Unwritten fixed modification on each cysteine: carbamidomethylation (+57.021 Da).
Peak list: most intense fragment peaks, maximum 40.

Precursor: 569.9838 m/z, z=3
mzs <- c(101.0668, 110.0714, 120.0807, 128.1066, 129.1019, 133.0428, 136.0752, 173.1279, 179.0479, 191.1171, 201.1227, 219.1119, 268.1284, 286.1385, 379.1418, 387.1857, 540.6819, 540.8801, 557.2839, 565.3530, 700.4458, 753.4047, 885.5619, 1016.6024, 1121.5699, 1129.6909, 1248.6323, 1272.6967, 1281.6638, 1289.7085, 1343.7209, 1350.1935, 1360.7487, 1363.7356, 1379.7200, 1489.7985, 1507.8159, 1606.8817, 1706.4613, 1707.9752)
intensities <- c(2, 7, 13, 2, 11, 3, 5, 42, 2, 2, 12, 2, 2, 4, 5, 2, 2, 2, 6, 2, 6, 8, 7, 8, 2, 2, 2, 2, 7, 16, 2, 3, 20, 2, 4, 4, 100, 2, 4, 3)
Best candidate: TVFACLMGKGLNRIK
Confidence: 99%
Alternative assignments: none
PTMs: only the fixed ones | Calculated mass: 1706.9324 Da | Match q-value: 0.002 | Protein: Plastin-1 (PLS1, Q14651) | Stretches of unproven order: G8-K9, G10-K15
Peaks accounted for: 700.45 y6, 885.56 y8 +GK, 1016.60 y9 +M, 1129.69 y10 +L, 565.35 y10^2, 1289.71 y11 +C, 1360.75 y12 +A, 1507.82 y13 +F, 1606.88 y14 +V, 201.12 b2 +TV, 129.10 y1-18, 1272.70 y11-17, 1343.72 y12-17, 173.13 a2, 191.12 internal FA-28, 219.11 internal FA, 379.14 internal FAC, 120.08 imm. F, 133.04 imm. C(cam)

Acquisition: The analysed material came from Homo sapiens. Biopsies were homogenised in 6 M guanidine HCl, proteins were precipitated with 80% acetonitrile, and peptides were cleaned by HLB micro-elution SPE, then reduced and alkylated. Nano/normal-flow LC-MS/MS ran on a Q Exactive Plus with data-dependent acquisition; peptides were identified in Peaks. Sample conditions: material: jejunum biopsy tissue; extract: peptides, guanidine HCl homogenate, acetonitrile precipitation, HLB solid phase extraction, reduced and alkylated. Proteolytic digestion was not part of the sample preparation.